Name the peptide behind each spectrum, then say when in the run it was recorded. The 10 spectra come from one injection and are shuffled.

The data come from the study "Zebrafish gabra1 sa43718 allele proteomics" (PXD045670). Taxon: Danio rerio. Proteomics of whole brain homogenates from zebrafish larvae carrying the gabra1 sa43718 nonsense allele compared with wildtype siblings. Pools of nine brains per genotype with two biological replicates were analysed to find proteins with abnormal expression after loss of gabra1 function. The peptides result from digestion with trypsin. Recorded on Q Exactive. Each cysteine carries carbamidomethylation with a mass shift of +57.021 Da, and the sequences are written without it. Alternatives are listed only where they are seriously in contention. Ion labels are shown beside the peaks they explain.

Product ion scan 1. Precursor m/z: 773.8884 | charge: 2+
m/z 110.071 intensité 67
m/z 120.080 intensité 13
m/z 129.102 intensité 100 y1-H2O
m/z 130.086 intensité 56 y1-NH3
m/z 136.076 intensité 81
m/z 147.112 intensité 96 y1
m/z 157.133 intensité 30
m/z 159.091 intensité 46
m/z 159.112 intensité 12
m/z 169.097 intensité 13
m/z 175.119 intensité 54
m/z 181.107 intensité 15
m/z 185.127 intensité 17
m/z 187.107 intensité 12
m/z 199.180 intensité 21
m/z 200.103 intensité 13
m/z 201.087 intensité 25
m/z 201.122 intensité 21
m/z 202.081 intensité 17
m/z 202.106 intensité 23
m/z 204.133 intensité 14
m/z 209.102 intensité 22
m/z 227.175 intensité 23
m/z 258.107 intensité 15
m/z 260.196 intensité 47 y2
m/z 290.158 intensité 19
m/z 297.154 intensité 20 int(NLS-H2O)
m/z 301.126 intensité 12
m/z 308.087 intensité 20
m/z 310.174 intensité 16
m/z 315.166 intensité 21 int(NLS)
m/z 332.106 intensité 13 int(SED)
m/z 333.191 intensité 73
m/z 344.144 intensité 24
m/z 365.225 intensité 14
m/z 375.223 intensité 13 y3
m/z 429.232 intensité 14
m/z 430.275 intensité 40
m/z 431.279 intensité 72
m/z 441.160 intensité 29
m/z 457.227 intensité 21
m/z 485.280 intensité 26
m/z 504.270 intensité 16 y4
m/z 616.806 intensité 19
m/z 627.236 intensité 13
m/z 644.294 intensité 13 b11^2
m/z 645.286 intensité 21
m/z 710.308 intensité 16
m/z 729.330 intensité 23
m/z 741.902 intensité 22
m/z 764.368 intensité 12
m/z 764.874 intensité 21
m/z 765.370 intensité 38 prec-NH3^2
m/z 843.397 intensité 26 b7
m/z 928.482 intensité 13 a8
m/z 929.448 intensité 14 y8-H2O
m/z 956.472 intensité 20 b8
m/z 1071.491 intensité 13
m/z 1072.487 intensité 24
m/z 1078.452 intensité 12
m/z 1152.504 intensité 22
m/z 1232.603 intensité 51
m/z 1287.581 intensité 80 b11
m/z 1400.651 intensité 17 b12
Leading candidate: RSQEVENLSEDLK
Match confidence: very high, 99%
RT (min): 118.1

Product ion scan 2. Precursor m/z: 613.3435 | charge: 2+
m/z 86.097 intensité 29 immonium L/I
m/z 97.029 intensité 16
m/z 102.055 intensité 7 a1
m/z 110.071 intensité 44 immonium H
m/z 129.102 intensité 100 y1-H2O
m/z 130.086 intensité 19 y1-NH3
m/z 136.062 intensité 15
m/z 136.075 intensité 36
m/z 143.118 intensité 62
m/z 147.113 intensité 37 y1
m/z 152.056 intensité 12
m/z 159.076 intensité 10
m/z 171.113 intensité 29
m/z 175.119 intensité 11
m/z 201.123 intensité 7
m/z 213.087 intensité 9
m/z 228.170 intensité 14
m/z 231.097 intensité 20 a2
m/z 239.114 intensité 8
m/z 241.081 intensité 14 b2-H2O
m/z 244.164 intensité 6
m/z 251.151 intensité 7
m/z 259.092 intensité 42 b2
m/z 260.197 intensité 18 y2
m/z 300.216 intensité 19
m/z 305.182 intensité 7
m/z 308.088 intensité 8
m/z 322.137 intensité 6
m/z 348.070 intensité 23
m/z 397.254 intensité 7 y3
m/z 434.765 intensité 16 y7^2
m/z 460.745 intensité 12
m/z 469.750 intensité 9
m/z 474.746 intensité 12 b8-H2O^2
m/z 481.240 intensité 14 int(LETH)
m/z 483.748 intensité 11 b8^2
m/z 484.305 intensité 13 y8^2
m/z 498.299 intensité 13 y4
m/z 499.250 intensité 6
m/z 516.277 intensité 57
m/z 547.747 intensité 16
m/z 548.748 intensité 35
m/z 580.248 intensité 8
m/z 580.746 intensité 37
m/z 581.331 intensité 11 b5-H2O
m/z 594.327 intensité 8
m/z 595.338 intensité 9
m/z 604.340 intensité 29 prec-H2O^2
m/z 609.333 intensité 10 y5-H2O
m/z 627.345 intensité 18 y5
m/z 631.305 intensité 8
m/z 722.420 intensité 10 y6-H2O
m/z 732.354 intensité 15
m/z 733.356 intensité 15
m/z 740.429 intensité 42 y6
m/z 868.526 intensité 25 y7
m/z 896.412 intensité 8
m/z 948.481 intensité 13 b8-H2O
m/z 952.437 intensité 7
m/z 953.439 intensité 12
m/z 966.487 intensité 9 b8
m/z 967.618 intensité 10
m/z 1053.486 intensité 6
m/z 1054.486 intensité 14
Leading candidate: EEVKLETHIK
Match confidence: very high, 99%
Apparently also in the isolation window: AVTGYTDPNTGK/2 at m/z 612.30, with 171.113 = b2; 305.182 = y3; 516.277 = y5; 631.305 = y6; 732.354 = y7; 952.437 = y9; 1053.486 = y10
RT (min): 92.0

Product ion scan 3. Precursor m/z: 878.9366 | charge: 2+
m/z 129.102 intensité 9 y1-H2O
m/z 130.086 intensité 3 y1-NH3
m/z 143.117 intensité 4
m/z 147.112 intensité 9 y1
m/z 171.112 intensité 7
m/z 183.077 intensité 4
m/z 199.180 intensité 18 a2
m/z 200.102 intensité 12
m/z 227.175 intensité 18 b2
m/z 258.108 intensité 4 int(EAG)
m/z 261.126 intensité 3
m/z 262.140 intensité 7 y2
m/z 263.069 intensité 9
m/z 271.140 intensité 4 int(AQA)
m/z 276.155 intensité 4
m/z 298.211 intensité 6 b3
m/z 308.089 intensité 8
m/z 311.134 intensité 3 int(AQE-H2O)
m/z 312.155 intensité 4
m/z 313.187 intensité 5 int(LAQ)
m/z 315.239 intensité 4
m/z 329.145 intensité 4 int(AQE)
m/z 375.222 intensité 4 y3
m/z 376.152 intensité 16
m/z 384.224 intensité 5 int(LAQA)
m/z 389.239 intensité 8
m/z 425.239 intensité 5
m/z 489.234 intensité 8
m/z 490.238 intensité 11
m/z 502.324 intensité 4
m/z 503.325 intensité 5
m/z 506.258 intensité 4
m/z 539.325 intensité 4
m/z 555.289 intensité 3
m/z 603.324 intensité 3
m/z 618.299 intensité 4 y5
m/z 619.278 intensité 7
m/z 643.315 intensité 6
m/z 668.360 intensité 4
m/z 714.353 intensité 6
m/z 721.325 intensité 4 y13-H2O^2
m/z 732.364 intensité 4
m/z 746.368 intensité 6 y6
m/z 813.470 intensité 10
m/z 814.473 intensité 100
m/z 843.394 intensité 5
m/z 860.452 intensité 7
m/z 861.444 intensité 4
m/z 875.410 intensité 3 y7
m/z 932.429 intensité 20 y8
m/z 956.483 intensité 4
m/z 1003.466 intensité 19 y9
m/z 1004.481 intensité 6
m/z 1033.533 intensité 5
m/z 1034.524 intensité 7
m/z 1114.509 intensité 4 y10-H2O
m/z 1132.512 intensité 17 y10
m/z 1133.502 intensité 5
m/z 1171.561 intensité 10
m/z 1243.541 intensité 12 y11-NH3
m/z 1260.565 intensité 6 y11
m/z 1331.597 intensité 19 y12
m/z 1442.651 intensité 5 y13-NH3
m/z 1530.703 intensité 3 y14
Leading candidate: LLAQAQEAGEQENIDK
Match confidence: very high, 99%
RT (min): 121.1

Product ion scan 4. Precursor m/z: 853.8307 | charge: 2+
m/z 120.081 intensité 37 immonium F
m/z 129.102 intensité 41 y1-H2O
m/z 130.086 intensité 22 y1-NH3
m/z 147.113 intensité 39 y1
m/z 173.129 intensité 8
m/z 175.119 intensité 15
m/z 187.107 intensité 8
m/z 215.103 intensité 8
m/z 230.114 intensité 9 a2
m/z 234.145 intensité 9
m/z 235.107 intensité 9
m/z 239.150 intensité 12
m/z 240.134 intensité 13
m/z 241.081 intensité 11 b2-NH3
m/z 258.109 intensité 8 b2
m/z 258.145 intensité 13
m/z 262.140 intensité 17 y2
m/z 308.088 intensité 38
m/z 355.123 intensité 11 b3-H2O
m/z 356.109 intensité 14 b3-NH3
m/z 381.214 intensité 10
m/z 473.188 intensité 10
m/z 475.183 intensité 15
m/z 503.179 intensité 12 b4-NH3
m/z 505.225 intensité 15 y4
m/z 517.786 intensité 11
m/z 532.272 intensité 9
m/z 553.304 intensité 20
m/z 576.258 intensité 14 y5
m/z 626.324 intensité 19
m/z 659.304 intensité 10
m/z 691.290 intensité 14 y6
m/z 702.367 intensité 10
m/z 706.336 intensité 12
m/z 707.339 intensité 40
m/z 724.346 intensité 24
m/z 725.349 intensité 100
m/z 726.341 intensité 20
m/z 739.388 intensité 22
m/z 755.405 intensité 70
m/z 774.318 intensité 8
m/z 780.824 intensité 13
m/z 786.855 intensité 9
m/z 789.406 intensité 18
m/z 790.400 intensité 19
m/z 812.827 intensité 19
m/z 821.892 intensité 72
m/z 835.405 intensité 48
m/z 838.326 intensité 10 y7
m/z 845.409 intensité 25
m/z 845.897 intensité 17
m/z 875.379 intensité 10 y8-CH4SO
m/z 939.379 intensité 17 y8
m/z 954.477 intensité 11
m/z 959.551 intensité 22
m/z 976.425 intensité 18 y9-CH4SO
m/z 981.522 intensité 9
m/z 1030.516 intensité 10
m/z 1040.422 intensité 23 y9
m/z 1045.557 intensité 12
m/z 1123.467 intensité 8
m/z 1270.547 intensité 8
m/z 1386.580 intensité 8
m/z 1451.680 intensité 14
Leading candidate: QEDFM[Oxidation]TTM[Oxidation]DANEDK
Match confidence: very high, 99%
RT (min): 99.8

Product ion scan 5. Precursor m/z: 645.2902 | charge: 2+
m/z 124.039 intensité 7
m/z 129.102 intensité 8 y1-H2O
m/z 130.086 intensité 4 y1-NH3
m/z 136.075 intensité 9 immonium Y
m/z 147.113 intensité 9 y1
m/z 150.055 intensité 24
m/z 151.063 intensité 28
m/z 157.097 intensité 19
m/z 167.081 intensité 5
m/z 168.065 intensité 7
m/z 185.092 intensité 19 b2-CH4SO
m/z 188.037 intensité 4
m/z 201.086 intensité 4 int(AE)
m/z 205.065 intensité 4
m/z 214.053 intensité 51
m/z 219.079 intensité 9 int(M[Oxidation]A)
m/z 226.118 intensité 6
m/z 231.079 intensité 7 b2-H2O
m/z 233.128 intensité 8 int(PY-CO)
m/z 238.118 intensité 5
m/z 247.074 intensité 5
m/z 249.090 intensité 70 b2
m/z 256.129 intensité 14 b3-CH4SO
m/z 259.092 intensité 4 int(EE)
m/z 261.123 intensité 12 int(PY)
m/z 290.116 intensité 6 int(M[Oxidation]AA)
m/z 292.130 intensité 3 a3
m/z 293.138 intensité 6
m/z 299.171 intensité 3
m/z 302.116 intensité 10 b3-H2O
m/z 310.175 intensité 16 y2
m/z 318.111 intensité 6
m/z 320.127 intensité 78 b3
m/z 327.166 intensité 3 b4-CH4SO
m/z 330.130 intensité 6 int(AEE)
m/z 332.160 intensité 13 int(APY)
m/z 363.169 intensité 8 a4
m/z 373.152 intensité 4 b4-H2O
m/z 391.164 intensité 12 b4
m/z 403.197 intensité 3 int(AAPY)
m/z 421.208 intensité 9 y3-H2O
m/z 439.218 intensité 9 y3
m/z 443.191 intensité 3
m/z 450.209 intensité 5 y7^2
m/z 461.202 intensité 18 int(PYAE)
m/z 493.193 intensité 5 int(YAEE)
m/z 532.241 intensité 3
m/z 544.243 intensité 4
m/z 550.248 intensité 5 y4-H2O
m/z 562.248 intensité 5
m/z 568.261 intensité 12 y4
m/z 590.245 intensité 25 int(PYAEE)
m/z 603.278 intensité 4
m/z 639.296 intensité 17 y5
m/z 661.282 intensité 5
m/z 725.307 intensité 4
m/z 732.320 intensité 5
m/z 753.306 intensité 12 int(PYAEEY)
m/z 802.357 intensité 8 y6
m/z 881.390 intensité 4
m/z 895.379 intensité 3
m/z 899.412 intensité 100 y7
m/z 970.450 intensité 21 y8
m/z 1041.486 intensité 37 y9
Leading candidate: TM[Oxidation]AAPYAEEYK
Match confidence: very high, 99%
RT (min): 107.1

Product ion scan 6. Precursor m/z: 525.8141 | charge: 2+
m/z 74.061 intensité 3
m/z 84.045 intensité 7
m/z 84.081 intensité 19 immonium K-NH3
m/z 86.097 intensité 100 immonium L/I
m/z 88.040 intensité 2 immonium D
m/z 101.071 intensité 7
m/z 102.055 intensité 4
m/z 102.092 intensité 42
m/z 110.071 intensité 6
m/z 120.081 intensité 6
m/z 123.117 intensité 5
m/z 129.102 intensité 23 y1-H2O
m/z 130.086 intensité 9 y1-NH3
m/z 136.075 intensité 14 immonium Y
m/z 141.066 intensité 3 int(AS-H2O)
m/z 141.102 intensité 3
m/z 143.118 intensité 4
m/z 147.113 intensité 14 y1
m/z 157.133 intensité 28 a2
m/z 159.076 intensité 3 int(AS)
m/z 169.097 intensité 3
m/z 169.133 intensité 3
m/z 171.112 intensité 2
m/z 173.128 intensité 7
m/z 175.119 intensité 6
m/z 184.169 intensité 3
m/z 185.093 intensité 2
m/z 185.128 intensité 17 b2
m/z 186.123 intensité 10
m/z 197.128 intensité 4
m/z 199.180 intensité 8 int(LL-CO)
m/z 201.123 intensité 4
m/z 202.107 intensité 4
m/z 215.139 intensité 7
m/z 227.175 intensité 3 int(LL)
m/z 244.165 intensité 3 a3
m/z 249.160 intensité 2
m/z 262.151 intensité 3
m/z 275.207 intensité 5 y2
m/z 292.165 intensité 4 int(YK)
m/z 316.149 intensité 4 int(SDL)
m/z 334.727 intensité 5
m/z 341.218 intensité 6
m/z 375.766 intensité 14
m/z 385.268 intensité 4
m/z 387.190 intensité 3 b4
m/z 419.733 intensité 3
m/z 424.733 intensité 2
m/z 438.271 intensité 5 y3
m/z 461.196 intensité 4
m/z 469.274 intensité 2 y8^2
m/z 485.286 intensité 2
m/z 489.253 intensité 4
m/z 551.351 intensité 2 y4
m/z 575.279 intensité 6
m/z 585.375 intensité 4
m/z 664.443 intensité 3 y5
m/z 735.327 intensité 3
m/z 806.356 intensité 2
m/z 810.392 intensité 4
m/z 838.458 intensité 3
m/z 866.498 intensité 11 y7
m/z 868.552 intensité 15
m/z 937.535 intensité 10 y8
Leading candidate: IASDLLYKK
Match confidence: very high, 99%
RT (min): 106.7

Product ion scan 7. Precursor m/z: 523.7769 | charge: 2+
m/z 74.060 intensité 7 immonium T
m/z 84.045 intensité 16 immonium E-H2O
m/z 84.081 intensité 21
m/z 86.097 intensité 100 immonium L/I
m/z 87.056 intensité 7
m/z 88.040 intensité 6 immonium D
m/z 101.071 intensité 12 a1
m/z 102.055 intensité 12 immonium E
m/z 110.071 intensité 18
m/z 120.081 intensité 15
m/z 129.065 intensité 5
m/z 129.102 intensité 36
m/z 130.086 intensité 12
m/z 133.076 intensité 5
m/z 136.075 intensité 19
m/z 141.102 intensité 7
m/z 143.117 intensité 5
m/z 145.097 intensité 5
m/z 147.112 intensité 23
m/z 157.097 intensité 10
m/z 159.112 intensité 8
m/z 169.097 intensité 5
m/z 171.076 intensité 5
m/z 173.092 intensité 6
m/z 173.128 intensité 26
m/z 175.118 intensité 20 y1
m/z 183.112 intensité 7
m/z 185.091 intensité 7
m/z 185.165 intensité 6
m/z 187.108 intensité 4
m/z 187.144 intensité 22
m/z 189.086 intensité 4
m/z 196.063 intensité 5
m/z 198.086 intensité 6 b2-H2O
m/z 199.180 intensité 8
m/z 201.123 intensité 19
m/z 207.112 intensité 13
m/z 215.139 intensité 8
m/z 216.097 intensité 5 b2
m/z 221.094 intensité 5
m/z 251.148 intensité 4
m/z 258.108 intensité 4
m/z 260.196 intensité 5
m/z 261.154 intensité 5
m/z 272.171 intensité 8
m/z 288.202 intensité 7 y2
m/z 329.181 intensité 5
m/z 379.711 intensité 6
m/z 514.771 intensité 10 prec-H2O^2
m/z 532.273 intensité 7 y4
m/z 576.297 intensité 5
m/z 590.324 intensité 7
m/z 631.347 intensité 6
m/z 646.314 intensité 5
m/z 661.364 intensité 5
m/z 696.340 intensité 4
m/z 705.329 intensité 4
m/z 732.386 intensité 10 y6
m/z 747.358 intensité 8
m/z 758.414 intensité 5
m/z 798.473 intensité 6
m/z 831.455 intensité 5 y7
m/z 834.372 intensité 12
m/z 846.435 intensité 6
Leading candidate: QSVTVDEIR
Match confidence: very high, 99%
RT (min): 110.2

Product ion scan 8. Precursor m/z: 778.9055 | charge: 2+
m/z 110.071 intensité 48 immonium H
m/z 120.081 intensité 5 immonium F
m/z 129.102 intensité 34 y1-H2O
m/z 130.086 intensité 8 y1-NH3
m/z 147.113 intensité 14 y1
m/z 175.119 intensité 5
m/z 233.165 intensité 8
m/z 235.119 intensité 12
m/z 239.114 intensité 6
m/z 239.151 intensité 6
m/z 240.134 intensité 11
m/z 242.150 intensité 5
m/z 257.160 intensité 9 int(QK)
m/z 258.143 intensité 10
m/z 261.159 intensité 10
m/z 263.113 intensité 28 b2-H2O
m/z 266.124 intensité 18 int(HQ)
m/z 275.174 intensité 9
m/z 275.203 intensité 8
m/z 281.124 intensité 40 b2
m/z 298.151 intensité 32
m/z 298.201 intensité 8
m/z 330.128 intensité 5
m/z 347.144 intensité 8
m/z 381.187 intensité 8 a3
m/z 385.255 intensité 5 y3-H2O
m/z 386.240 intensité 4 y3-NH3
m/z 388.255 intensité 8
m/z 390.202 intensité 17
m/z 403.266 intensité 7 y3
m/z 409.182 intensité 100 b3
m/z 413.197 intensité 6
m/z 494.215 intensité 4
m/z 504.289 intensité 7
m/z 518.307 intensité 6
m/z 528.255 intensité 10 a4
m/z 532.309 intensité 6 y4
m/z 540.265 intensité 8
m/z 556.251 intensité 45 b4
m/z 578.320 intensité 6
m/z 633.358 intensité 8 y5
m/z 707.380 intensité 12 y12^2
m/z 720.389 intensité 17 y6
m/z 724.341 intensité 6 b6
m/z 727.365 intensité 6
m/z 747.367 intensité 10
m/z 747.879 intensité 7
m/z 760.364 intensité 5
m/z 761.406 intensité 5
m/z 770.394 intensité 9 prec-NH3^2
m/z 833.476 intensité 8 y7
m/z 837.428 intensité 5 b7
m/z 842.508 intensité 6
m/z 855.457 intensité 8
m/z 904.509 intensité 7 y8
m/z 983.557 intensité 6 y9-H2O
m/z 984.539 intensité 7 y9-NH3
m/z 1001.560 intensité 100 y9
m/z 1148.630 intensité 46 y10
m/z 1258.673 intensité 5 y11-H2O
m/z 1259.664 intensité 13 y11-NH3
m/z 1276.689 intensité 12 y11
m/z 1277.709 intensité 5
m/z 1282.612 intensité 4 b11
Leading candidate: [Acetyl]-THQFPALSTEQKK
Match confidence: very high, 99%
RT (min): 113.0

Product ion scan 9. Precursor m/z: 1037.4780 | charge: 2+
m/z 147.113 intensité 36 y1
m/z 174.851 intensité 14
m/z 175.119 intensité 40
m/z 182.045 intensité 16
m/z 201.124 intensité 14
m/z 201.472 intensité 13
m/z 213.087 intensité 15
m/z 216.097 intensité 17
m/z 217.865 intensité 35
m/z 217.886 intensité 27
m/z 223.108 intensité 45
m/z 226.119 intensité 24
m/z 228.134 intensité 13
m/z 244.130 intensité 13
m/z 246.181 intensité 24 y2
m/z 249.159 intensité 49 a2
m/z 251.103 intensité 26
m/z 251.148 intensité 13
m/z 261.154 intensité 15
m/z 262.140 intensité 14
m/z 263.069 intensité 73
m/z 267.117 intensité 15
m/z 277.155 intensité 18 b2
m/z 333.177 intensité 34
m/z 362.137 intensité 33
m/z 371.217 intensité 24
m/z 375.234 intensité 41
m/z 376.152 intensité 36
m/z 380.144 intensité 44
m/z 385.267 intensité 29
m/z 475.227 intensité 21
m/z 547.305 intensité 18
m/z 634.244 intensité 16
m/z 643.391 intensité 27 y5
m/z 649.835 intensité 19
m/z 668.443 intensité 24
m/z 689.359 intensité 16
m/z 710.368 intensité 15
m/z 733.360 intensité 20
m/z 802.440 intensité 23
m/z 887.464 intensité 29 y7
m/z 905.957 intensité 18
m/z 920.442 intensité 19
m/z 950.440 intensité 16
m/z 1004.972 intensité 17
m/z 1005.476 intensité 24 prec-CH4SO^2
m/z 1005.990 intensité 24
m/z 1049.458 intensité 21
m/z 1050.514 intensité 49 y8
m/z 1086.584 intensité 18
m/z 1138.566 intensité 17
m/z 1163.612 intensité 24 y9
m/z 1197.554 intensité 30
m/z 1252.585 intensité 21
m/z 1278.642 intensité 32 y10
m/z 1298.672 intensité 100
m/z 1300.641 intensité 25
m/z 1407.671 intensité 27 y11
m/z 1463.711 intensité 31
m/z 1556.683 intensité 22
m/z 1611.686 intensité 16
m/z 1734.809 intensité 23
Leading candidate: YLDQM[Oxidation]EDLYEDFHIVK
Match confidence: very high, 99%
RT (min): 166.2

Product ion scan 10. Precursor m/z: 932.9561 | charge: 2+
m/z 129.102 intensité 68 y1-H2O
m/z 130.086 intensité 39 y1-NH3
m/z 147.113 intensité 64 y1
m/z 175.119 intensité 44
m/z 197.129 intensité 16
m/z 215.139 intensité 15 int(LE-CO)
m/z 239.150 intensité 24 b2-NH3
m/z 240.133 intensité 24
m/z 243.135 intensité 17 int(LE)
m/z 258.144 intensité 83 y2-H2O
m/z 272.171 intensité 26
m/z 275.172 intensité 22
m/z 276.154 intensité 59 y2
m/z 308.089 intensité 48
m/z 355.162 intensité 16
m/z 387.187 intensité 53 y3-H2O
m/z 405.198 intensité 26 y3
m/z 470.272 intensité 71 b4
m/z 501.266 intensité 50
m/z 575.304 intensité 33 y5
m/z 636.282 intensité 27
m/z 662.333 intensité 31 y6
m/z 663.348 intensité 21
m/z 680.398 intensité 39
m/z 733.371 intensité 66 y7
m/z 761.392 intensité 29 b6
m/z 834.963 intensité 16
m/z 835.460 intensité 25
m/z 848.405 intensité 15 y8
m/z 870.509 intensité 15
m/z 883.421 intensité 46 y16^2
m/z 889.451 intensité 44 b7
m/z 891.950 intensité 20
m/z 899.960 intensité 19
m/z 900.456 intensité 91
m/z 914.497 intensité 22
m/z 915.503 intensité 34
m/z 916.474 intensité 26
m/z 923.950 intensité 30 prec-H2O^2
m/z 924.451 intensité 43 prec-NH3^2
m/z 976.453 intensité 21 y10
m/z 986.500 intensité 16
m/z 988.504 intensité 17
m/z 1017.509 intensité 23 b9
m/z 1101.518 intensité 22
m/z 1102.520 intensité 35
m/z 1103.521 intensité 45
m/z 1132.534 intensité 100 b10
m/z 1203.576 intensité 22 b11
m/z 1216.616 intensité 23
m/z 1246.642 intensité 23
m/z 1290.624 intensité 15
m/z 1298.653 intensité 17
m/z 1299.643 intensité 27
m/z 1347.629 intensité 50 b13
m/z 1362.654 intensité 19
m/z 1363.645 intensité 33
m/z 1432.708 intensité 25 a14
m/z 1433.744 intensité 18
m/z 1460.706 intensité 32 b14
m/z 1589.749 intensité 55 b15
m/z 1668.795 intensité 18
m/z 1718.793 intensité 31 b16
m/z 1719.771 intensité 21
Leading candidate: VRVDQYQGADASGLEEK
Match confidence: very high, 99%
RT (min): 118.2